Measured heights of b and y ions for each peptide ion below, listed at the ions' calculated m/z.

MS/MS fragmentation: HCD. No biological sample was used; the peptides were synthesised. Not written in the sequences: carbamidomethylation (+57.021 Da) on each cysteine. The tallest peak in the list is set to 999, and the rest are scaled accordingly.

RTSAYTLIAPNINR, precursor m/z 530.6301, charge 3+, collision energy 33
175.119 70 y1+
289.162 30 y2+
307.174 400 y5++
340.672 50 b6++
342.693 70 y6++
397.214 40 b7++
402.246 50 y3+
416.225 60 b4+
516.289 130 y4+
579.289 120 b5+
613.342 999 y5+
680.336 390 b6+
684.379 500 y6+
793.420 649 b7+
797.463 220 y7+
906.504 100 b8+
910.547 20 y8+
977.541 60 b9+

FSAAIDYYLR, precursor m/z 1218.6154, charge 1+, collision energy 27
175.119 180 y1+
288.203 20 y2+
306.145 20 b3+
377.182 50 b4+
451.266 40 y3+
490.266 20 b5+
605.293 30 b6+
614.330 999 y4+
729.357 30 y5+
768.356 50 b7+
931.420 50 b8+
984.515 40 y8+
1044.504 20 b9+

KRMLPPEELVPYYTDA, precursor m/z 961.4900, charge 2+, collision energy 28
205.082 35 y2+
306.130 53 y3+
469.193 123 y4+
491.263 35 b8++
529.328 228 b4+
547.805 158 b9++
597.339 228 b10++
626.381 35 b5+
645.866 53 b11++
727.397 105 b12++
729.309 876 y6+
808.929 175 b13++
828.377 70 y7+
852.476 53 b7+
859.453 105 b14++
916.966 158 b15++
981.519 70 b8+
1094.603 105 b9+
1193.671 999 b10+
1393.652 35 y12+
1453.787 35 b12+

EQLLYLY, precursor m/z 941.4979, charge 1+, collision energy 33
182.081 21 y1+
258.108 765 b2+
295.165 96 y2+
371.193 999 b3+
458.229 21 y3+
484.277 234 b4+
647.340 149 b5+
760.424 21 b6+

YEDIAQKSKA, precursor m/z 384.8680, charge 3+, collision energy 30
218.150 180 y2+
281.171 80 y5++
293.113 120 b2+
305.182 230 y3+
316.690 290 y6++
373.232 190 y7++
408.140 250 b3+
430.745 210 y8++
433.277 450 y4+
495.267 260 y9++
561.336 380 y5+
632.373 999 y6+
745.457 170 y7+

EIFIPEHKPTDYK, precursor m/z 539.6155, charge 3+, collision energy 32
147.113 120 y1+
243.134 70 b2+
310.176 420 y2+
390.202 20 b3+
425.203 10 y3+
444.732 160 y7++
509.254 40 y8++
526.251 10 y4+
557.780 999 y9++
614.322 120 y10++
623.304 230 y5+
687.856 60 y11++
751.398 90 y6+
888.457 80 y7+
1017.500 30 y8+
1114.553 110 y9+